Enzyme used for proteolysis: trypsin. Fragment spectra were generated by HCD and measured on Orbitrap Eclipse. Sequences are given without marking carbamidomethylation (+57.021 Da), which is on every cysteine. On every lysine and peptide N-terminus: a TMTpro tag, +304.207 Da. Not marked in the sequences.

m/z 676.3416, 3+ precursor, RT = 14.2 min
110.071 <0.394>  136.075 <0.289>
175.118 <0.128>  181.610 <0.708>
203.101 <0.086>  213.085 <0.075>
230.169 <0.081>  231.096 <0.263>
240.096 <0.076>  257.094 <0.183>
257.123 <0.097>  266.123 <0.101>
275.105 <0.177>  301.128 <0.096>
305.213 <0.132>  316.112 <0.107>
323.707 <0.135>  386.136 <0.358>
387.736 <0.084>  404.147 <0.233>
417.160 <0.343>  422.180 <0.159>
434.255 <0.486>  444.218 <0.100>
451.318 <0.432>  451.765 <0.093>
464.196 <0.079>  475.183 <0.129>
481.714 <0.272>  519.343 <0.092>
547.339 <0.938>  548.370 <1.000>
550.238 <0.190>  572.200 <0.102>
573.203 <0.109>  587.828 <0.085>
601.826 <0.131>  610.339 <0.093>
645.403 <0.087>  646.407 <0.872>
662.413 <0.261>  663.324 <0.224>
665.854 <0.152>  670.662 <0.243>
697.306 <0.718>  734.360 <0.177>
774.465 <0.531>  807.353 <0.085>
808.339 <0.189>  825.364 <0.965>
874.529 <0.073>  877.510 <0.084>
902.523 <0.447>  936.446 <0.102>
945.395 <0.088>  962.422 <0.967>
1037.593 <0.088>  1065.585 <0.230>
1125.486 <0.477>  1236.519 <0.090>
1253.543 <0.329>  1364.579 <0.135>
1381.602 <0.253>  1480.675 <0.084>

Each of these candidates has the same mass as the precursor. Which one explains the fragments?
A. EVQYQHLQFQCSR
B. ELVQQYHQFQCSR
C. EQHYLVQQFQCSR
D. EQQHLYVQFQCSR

It is B, ELVQQYHQFQCSR.

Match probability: 99%
Peak labels: 175.12 is y1, 422.18 is y3, 550.24 is y4, 697.31 is y5, 825.36 is y6, 962.42 is y7, 481.71 is y7²⁺, 1125.49 is y8, 1253.54 is y9, 1381.60 is y10, 1480.68 is y11, 434.26 is b1, 547.34 is b2, 646.41 is b3, 774.47 is b4, 902.52 is b5, 1065.59 is b6, 601.83 is b7²⁺, 665.85 is b8²⁺, 807.35 is y6-H2O, 808.34 is y6-NH3, 945.40 is y7-NH3, 1236.52 is y9-NH3, 1364.58 is y10-NH3, 519.34 is a2, 874.53 is a5, 1037.59 is a6, 670.66 is precursor-NH3³⁺, 257.12 is int. QQ, 266.12 is int. HQ, 301.13 is int. YH, 110.07 is Imm-H, 136.08 is Imm-Y, 305.21 is cleaved tag